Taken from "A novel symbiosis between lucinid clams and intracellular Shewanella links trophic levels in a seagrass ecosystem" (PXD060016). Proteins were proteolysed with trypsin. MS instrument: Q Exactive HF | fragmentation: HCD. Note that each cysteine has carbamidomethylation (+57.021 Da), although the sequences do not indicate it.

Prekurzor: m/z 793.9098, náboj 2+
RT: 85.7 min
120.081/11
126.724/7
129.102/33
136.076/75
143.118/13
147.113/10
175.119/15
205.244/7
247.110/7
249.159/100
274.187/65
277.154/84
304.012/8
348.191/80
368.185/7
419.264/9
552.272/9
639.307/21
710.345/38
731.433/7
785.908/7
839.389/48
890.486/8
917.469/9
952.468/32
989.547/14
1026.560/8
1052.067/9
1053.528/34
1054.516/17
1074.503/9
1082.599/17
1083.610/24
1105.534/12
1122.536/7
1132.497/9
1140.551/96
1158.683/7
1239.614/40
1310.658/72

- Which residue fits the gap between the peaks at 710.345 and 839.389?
  A residue mass of 129.043, that of glutamate (E), matches the observed gap of 129.044.

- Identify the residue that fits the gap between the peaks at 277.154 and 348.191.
  The spacing of 71.037 matches alanine (A), whose residue mass is 71.037.

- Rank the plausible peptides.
  YIAVSTLEASYDVR
Assignment confidence: 99%

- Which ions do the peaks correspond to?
  y1 (175.119); y2 (274.187); y4 (552.272); y5 (639.307); y6 (710.345); y7 (839.389); y8 (952.468); y9 (1053.528); y10 (1140.551); y11 (1239.614); y12 (1310.658); b2 (277.154); b3 (348.191); y10-H2O (1122.536); a2 (249.159); immonium Y (136.076)

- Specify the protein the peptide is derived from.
  Pyrophosphate--fructose 6-phosphate 1-phosphotransferase (pfp, A0A944M957, Candidatus Thiodiazotropha), residues 162 to 175.

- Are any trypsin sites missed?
  The peptide contains none.

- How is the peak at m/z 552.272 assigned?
  The peak at m/z 552.272 is the ion y4, which here means the last 4 residues (YDVR), charge 1+.